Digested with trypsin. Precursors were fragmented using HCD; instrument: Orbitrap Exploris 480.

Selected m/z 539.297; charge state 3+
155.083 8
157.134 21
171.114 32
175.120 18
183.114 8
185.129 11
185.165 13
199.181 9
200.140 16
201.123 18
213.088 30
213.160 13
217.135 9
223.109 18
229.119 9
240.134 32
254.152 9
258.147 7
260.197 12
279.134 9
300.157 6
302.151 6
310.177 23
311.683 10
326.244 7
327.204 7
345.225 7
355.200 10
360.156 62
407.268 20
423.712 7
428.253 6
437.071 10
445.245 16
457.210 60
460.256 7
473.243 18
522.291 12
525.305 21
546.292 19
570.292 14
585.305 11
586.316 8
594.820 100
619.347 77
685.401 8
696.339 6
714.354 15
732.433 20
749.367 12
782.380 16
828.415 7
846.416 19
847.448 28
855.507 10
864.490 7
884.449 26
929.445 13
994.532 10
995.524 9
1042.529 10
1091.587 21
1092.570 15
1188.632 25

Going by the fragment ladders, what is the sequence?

Neutral precursor mass: 1614.869 Da, from m/z 539.297 at charge 3+.

y ladder from the C-terminus, baseline water + proton = 19.018:
y2 260.197: +241.179 = a gap consistent with K + L/I
y3 407.268: +147.071 = F
y4 522.291: +115.023 = D
y5 619.347: +97.056 = P
y6 732.433: +113.086 = L/I
y7 847.448: +115.015 = D
y8 994.532: +147.084 = F
y9 1091.587: +97.055 = P
y10 1188.632: +97.045 = P
From the final y ion to the full peptide (MH+): 427.24 = residues not identified by this step

The b series goes from the N-terminus, and its starting value is a proton (1.007):
b2 171.114: +170.107 = a gap consistent with A + V, or G + L/I
b3 300.157: +129.043 = E
b4 428.253: +128.096 = K
b5 525.305: +97.052 = P
b 884.449: +359.144 = residues not identified by this step

Sequence with mass gaps: <gap 170.107>EKPPFDLPDF<gap 241.179>. Each L may be isoleucine.

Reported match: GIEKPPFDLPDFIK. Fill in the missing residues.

170.107 = GI (calculated 170.106)
241.179 = IK (calculated 241.179)
The peptide's calculated mass is 1614.866 Da.

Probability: 99%
Fragment matches:
mz,ion
171.114,b(2)
201.123,internal DL-CO
213.088,internal PD
229.119,internal DL
240.134,internal EK-H2O
254.152,b(5)-H2O^2
258.147,internal EK
260.197,y(2)
300.157,b(3)
310.177,y(5)^2
311.683,b(6)^2
355.200,internal EKP
360.156,internal PFD
407.268,y(3)
428.253,b(4)
457.210,internal PPFD
473.243,internal PFDL
522.291,y(4)
525.305,b(5)
546.292,y(9)^2
570.292,internal PPFDL
586.316,y(10)-NH3^2
594.820,y(10)^2
619.347,y(5)
732.433,y(6)
847.448,y(7)
884.449,b(8)
994.532,y(8)
1091.587,y(9)
1188.632,y(10)